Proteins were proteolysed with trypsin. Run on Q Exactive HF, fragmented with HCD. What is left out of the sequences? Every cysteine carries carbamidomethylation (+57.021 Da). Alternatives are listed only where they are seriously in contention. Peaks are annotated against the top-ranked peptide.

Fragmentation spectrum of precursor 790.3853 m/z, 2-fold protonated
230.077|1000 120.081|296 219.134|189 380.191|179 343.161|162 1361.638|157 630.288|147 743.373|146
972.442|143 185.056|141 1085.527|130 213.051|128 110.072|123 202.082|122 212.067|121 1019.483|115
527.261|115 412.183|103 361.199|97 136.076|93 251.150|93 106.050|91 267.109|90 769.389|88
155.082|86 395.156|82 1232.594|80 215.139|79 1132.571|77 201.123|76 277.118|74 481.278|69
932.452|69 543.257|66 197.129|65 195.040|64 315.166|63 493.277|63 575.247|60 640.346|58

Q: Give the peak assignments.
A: y1 at 106.050; y2 at 219.134; b2 at 230.077; b3 at 343.161; b8 at 972.442; b9 at 1085.527; b10 at 1232.594; b11 at 1361.638; y2-18 at 201.123; y9-18 at 1132.571; b2-18 at 212.067; b2-17 at 213.051; b4-18 at 412.183; b5-18 at 575.247; a2 at 202.082; a3 at 315.166; int HI at 251.150; int EH at 267.109; int FE at 277.118; int IEH at 380.191; int IEHI at 493.277; int EHIF at 527.261; int YIEH at 543.257; Imm-H at 110.072; Imm-F at 120.081; Imm-Y at 136.076

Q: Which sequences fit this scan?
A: DNLSYIEHIFEIS [firm]

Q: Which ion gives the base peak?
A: m/z 230.077 represents b2, namely the first 2 residues (DN), charge 1+.